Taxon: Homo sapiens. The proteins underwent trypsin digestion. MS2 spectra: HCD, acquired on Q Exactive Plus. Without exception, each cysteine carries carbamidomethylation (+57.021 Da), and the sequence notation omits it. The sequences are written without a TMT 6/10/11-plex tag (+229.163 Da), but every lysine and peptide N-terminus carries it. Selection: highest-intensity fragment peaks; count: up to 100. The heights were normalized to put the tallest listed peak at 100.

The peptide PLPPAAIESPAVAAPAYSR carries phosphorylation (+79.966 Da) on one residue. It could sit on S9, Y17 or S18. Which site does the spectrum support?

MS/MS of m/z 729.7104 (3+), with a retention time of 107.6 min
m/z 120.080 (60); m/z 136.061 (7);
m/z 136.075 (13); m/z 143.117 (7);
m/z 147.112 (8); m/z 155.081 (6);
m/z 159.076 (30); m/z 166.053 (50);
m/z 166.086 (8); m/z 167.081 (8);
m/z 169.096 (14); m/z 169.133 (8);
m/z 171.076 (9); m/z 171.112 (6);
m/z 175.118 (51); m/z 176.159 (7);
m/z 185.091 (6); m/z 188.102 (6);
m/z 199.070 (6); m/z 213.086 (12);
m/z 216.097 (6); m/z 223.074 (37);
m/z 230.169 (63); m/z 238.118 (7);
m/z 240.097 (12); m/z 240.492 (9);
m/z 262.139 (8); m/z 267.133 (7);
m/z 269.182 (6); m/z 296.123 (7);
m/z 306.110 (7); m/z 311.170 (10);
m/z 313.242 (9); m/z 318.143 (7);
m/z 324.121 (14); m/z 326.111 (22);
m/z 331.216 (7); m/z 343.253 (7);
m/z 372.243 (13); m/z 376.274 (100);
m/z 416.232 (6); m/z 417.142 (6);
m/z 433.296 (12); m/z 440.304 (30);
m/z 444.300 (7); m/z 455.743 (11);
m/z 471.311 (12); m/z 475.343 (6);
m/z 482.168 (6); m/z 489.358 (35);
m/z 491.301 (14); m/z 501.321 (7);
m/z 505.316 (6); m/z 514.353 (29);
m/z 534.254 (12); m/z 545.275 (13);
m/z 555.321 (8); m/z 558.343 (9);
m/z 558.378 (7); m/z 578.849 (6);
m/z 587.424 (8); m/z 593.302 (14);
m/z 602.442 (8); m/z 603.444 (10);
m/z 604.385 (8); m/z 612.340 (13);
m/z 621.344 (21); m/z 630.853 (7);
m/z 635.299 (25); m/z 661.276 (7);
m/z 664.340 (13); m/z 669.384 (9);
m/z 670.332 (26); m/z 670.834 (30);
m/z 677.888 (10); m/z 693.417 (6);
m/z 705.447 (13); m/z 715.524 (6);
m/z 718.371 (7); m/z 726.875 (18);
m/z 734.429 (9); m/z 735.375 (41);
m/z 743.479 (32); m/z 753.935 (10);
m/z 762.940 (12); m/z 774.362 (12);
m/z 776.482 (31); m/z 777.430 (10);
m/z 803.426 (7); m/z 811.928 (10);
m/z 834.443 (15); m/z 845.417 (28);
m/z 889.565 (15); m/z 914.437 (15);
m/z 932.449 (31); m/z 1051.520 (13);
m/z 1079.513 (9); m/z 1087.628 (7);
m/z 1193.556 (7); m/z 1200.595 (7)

Fits S9, not Y17: y5 at 593.302, y7 at 735.375 and y8 at 834.443. The assignment to S9 agrees with y5 at 593.302, y7 at 735.375 and y8 at 834.443, while the assignment to S18 does not. Site assignment: S9 (PLPPAAIES(+79.97)PAVAAPAYSR).

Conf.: good, 90%
What each peak is: Y immonium 136.075, y1 175.118, whole tag 230.169, b2 440.304, y5 593.302, y6 664.340, b5 705.447, y7 735.375, b6 776.482, y8 834.443, b7 889.565, b9-H3PO4 1087.628, y12-H3PO4 1200.595